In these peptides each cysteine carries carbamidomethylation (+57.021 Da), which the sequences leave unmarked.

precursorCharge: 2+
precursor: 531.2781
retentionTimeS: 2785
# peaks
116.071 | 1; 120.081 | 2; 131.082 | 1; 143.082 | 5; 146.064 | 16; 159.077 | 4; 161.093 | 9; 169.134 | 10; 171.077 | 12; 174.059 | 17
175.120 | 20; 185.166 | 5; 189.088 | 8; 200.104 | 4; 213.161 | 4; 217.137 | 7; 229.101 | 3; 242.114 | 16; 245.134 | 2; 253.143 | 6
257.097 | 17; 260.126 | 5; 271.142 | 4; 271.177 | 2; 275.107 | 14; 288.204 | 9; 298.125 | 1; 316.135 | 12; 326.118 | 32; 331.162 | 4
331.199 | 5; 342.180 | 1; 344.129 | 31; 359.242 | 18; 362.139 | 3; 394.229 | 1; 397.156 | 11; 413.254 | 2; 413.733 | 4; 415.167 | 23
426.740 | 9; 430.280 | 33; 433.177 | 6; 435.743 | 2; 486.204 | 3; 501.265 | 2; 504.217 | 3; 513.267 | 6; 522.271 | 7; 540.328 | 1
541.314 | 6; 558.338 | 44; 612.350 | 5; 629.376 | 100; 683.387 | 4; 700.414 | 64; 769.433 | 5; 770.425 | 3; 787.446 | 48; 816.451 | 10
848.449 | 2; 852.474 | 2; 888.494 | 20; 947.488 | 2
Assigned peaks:
| m/z | ion |
|---|---|
| 175.12 | y1 |
| 288.20 | y2 |
| 359.24 | y3 |
| 430.28 | y4 |
| 558.34 | y5 |
| 629.38 | y6 |
| 700.41 | y7 |
| 787.45 | y8 |
| 394.23 | y8++ |
| 888.49 | y9 |
| 174.06 | b1 |
| 275.11 | b2 |
| 362.14 | b3 |
| 433.18 | b4 |
| 504.22 | b5 |
| 271.18 | y2-NH3 |
| 413.25 | y4-NH3 |
| 541.31 | y5-NH3 |
| 612.35 | y6-NH3 |
| 683.39 | y7-NH3 |
| 769.43 | y8-H2O |
| 770.43 | y8-NH3 |
| 435.74 | y9-H2O++ |
| 257.10 | b2-H2O |
| 344.13 | b3-H2O |
| 415.17 | b4-H2O |
| 486.20 | b5-H2O |
| 146.06 | a1 |
| 522.27 | precursor-H2O++ |
| 131.08 | SA-CO internal |
| 143.08 | AA internal |
| 159.08 | SA internal |
| 161.09 | TS-CO internal |
| 171.08 | TS-H2O internal |
| 189.09 | TS internal |
| 200.10 | AQ internal |
| 242.11 | TSA-H2O internal |
| 260.13 | TSA internal |
| 271.14 | AAQ internal |
| 331.16 | TSAA internal |
| 342.18 | AAQA internal |
Top candidate: (+42.01)-MTSAAQAALR
Match probability: 99%
Modifications: acetylation on the N-terminus
Monoisotopic mass: 1060.5335 Da
Intensity explained: 81%
Protein: Replication factor C subunit 4 (RFC4, P35249)
Organism: Homo sapiens
Order taken from the database: none

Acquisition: Sample organism: Homo sapiens. Fragmentation used: HCD.